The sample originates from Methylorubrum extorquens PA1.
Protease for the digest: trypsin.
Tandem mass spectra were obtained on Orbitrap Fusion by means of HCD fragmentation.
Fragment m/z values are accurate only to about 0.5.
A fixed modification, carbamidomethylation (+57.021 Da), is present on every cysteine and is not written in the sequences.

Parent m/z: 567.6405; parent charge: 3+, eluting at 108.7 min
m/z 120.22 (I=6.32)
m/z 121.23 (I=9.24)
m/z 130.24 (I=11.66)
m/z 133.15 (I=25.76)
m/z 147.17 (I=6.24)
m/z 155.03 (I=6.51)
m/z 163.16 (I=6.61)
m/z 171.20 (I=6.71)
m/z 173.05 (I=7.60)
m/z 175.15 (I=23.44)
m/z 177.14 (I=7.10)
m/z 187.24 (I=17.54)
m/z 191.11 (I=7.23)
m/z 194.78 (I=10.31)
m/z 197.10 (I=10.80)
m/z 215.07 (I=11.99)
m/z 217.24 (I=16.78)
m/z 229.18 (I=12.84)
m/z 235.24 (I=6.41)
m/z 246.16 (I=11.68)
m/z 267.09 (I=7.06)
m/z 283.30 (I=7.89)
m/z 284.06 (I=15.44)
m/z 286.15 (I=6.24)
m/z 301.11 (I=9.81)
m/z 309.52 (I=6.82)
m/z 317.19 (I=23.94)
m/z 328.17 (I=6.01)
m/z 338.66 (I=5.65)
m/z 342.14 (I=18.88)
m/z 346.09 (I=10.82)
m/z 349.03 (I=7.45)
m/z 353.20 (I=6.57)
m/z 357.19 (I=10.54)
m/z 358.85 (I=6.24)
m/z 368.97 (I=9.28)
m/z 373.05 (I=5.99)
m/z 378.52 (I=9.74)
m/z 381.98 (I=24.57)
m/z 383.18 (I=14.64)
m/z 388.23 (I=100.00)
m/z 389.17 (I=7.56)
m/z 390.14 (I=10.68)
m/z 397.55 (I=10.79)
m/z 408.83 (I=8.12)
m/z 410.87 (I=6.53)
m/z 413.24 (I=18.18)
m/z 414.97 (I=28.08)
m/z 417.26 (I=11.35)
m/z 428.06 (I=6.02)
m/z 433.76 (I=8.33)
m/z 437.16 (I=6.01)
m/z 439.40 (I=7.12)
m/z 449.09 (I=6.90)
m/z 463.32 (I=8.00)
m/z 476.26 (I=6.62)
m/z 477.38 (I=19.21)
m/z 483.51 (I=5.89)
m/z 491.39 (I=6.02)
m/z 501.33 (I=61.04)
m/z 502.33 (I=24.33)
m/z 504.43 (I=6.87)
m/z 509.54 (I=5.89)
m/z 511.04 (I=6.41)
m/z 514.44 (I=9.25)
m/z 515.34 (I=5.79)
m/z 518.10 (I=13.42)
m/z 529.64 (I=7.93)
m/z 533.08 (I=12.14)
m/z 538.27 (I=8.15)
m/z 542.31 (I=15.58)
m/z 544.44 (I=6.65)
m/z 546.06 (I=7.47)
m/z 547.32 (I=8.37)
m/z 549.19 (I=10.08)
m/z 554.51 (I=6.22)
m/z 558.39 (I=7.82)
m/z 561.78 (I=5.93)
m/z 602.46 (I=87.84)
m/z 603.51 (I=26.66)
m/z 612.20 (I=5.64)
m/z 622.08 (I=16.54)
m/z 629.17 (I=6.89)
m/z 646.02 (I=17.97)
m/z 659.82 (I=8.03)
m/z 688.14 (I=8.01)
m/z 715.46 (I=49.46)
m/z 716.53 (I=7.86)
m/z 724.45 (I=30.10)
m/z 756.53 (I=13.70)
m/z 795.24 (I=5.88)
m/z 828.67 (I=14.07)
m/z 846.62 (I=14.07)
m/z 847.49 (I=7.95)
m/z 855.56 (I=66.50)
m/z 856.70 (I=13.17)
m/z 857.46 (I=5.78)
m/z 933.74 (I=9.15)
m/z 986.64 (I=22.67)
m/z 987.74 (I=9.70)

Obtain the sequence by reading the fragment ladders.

Precursor m/z 567.6405 at 3+ works out to 1699.900 Da neutral mass.

From the C-terminus, the y series, with water plus one proton (19.018) as its origin:
y1 175.15: +156.13 = R
y2 246.16: +71.01 = A
y3 317.19: +71.03 = A
y4 388.23: +71.04 = A
y5 501.33: +113.10 = L/I
y6 602.46: +101.13 = T
y7 715.46: +113.00 = L/I
y8 846.62: +131.16 = M
Interval from the last y ion to the full peptide (MH+): 854.29 = an open gap

b ions read from the N-terminal end; the starting point is a proton (1.007):
b2 197.10: +196.09 = tentatively P + V, order unknown
b3 328.17: +131.07 = M
b5 538.27: +210.10 = tentatively L/I + P, order unknown
b6 724.45: +186.18 = W
b7 855.56: +131.11 = M

The steps fix [196.09 Da]M[210.10 Da]WMMLTLAAAR, where a mass stands for residues that they leave open. Mass does not tell L from I, so L stands for either.

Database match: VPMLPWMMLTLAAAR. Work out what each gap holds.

Gap 196.09 -> VP (196.121)
Gap 210.10 -> LP (210.137)
Whole peptide: calculated 1699.898 Da, measured 1699.900.

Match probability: 0.99
Fragment annotation:
  388.23 y4
  602.46 y6
  855.56 b7
  501.33 y5
  715.46 y7
  724.45 b6
  603.51 y6 isotope
  502.33 y5 isotope
  317.19 y3
  175.15 y1
  413.24 a4
  846.62 y8
  856.70 b7 isotope
  229.18 y2-17
  246.16 y2
  197.10 b2
  194.78 y4^2
  538.27 b5
  847.49 y8 isotope
  716.53 y7 isotope
  389.17 y4 isotope
  328.17 b3